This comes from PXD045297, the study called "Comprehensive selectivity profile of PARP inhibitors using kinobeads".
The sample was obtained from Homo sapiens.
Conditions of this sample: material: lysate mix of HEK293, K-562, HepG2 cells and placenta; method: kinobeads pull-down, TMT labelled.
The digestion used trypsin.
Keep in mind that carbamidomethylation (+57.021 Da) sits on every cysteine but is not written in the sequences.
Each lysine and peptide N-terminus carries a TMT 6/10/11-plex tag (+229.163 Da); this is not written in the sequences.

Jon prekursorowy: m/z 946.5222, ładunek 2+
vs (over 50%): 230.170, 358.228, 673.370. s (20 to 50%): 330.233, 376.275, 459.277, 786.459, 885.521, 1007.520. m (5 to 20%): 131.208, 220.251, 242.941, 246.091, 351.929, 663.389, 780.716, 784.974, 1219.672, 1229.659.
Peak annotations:
* 230.170 = intact tag
* 330.233 = a1
* 358.228 = b1
* 376.275 = y1
* 459.277 = b2
* 663.389 = y4
* 673.370 = b4
* 786.459 = b5
* 885.521 = b6
* 1007.520 = y7
* 1219.672 = y9
* 1229.659 = b9
Potential peptides:
1. QTVDLVSQETGEK: very strong, 99%
Modified residues: only the fixed ones
Elemental formula: C75[13C]8H140N18[15N]2O29
Explained intensity: 88%
Bonds covered: 7 of 12
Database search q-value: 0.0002
Species: Homo sapiens
Observed mass: 1891.030 Da
Cleavage: one end was not made by the enzyme
Order taken from the database: V3-D4, S7-E9, T10-E12